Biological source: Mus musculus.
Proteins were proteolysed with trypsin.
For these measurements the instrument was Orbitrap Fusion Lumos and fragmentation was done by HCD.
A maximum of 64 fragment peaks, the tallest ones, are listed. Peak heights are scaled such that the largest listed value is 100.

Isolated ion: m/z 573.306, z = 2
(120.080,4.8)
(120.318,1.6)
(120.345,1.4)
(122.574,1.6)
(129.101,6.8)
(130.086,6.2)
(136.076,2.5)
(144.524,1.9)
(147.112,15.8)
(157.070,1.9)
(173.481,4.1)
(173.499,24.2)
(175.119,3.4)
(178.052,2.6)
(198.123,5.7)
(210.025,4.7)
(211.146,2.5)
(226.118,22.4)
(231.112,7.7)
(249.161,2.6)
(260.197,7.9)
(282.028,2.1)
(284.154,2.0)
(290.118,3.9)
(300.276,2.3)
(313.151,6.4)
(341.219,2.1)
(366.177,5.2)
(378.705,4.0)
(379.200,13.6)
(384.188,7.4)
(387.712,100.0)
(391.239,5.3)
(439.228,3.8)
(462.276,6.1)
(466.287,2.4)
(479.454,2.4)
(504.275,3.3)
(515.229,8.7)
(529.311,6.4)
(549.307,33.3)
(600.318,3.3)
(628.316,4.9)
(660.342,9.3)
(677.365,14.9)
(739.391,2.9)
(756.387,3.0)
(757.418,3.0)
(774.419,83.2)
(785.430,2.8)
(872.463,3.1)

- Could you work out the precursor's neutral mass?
  1144.597 Da = 2 × (m/z − 1.00728).

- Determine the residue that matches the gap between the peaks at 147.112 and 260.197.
  The interval measures 113.085 and matches leucine or isoleucine (L/I), residue mass 113.084.

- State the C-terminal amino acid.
  Lysine, written K.

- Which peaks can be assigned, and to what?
  imm F = 120.080, y(1)-18 = 129.101, y(1)-17 = 130.086, y(1) = 147.112, int(PQ-28) = 198.123, int(LP) = 211.146, int(PQ) = 226.118, a(2) = 231.112, y(2) = 260.197, int(SAM) = 290.118, int(PQS) = 313.151, y(7)-18(2+) = 378.705, y(7)-17(2+) = 379.200, int(PQSA) = 384.188, y(7)(2+) = 387.712, y(3) = 391.239, y(4) = 462.276, int(PQSAM) = 515.229, y(5) = 549.307, int(PQSAML) = 628.316, y(6)-17 = 660.342, y(6) = 677.365, y(7) = 774.419

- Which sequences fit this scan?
  [Gln->pyro-Glu]-QFLPQSAMLK - 99%

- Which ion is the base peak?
  m/z: 387.712 | Ion: y(7)(2+) | Description: the last 7 residues (PQSAMLK), charge 2+